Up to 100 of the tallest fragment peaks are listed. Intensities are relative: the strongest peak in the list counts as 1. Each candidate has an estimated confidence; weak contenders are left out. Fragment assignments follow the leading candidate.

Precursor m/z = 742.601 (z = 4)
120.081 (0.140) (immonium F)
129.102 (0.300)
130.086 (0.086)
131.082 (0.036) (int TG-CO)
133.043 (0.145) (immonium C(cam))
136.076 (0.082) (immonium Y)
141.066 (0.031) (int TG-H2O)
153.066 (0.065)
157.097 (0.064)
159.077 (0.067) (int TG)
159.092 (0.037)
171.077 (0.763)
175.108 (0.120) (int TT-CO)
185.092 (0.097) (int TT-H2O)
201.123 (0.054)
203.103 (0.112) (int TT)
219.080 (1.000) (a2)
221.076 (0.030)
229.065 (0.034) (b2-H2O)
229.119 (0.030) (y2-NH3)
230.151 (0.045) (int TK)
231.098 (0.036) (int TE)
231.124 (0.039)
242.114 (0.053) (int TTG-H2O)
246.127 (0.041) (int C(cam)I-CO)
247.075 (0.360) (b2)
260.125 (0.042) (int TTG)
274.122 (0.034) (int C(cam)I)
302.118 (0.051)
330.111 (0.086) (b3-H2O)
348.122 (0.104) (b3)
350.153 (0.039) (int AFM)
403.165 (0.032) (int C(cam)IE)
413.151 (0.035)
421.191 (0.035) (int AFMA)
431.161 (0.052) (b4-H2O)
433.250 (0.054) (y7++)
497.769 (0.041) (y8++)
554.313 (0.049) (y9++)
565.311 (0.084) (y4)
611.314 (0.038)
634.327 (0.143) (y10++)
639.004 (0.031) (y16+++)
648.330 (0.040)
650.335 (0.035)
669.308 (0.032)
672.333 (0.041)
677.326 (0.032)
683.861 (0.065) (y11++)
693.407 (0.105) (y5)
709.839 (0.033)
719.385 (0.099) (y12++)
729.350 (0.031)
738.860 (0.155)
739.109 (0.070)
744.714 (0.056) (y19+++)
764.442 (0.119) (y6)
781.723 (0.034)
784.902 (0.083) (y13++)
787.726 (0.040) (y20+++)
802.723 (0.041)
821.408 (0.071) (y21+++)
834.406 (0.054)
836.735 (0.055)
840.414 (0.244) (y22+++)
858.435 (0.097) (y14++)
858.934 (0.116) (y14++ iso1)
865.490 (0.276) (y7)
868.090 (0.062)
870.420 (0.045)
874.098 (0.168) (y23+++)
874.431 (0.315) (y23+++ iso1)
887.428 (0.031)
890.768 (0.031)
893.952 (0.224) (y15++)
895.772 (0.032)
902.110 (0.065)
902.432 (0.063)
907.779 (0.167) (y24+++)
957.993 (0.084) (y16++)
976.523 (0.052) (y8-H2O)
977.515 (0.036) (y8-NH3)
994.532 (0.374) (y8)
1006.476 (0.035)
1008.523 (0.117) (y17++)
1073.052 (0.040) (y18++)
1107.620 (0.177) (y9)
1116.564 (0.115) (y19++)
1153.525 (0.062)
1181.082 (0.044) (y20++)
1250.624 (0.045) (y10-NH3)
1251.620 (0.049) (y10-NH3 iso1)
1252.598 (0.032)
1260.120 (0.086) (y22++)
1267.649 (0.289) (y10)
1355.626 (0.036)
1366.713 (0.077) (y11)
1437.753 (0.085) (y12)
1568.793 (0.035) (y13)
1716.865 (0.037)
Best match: DMTTGTESETKAFMAVC(cam)IETAKRYNL [0.99]
Elemental formula: C125H203N33O44S3 | Theoretical neutral mass: 2966.3824 Da | Bonds covered: 21 of 25 | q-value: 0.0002 | Precursor neutral mass: 2966.375 Da | Residues the ladder does not order: D1-M2, R23-L26

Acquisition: For digestion, Asp-N was used. Fragment spectra were generated by HCD and measured on Orbitrap Exploris 480.